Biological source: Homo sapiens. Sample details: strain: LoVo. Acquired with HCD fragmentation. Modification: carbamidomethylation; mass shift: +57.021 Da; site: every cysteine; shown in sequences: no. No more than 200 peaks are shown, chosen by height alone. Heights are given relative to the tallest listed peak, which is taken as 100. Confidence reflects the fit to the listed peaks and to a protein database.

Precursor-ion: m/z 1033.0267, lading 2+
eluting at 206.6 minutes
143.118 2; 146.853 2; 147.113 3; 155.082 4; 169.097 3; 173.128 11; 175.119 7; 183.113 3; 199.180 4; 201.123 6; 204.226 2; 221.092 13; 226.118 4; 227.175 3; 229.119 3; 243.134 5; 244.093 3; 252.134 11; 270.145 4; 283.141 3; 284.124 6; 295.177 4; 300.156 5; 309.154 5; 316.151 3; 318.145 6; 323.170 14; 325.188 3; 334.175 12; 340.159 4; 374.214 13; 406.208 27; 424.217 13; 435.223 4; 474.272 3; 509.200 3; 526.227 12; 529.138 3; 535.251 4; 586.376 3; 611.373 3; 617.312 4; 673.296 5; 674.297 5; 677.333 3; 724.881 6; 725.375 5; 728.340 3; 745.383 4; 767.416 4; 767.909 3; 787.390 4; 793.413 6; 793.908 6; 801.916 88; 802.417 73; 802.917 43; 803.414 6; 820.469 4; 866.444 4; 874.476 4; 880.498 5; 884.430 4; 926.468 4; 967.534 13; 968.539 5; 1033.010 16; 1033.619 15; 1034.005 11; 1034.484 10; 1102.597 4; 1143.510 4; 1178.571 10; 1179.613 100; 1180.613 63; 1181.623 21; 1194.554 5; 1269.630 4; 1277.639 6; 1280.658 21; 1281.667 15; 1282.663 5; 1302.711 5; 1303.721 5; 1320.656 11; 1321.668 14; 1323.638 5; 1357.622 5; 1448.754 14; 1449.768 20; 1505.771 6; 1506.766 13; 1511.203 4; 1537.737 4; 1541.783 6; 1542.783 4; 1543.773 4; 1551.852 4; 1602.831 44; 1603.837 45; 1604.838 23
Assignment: YGLEPGPATPDFYALVAQR
Confidence: 99%
Not ruled out: -
PTMs: none
Mass error: +3.5 ppm
Explained intensity: 67%
Bond coverage: 11 of 18
Stretches of unproven order: Y1-G2, P7-A8, P10-D11, Y13-V16, A17-Q18
Annotation:
175.119 → y1 +R
374.214 → y3 +AQ
820.469 → y7
967.534 → y8 +F
1179.613 → y10 +PD
1280.658 → y11 +T
1448.754 → y13 +PA
724.881 → y13 2+
1505.771 → y14 +G
1602.831 → y15 +P
801.916 → y15 2+
866.444 → y16 2+ +E
221.092 → b2 +YG
334.175 → b3 +L
793.413 → y15-NH3 2+
155.082 → int(PG)
169.097 → int(PA)
226.118 → int(GPA)
243.134 → int(LE)
252.134 → int(PGP)
270.145 → int(PAT)
284.124 → int(EPG)
300.156 → int(GLE)
323.170 → int(PGPA)
424.217 → int(PGPAT)
793.908 → y15-NH3 2+ isotope
802.417 → y15 2+ isotope
802.917 → y15 2+ 2nd isotope
803.414 → y15 2+ 3rd isotope
968.539 → y8 isotope
1180.613 → y10 isotope
1181.623 → y10 2nd isotope
1281.667 → y11 isotope
1282.663 → y11 2nd isotope
1449.768 → y13 isotope
1603.837 → y15 isotope
1604.838 → y15 2nd isotope